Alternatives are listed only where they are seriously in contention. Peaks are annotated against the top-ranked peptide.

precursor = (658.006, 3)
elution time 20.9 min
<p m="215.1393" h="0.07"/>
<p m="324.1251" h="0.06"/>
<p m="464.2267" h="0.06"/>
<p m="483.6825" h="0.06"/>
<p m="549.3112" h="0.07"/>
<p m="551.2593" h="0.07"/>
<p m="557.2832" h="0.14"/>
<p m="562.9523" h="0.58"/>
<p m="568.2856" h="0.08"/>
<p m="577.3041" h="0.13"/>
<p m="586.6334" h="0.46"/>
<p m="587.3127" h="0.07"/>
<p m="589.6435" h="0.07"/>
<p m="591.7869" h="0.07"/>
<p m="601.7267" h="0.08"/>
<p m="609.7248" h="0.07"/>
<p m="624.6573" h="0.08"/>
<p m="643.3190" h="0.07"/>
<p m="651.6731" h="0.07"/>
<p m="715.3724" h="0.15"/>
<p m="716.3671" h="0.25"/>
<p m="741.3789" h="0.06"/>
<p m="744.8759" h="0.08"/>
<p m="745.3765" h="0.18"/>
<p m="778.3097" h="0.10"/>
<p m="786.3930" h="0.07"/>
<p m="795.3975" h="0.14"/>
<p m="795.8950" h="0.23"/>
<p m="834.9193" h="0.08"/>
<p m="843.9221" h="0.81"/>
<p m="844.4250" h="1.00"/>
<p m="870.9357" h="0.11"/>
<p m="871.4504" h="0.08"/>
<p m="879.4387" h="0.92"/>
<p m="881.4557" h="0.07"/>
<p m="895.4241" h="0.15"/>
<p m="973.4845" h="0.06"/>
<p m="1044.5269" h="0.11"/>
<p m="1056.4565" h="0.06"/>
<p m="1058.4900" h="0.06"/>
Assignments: [(215.1393, "b2"), (551.2593, "y4-NH3"), (562.9523, "y14^3+"), (568.2856, "y4"), (586.6334, "y15^3+"), (715.3724, "y5"), (716.3671, "y11^2+"), (744.8759, "y12^2+"), (786.3930, "y13-H2O^2+"), (795.3975, "y13^2+"), (795.8950, "y13^2+ M+1"), (834.9193, "y14-H2O^2+"), (843.9221, "y14^2+"), (844.4250, "y14^2+ M+1"), (870.9357, "y15-NH3^2+"), (879.4387, "y15^2+"), (1044.5269, "y8")]
ID: TIAPTGHLHTVEFHQQR
Posterior probability: 0.99
Also possible: none in contention
Modifications: none
Molecular formula: C87H134N28O25
Calculated monoisotopic mass: 1971.0075 Da
Organism: Homo sapiens
Measured neutral mass: 1970.996 Da
Order not fixed by the main ion series: T1-I2, H7-H9, T10-E12, H14-R17

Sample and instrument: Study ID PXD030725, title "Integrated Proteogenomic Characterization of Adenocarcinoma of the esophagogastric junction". The specimen is from Homo sapiens. Conditions of this sample: material: esophagogastric junction tissue. Proteins were cut into peptides with trypsin. Acquisition instrument: autoflex.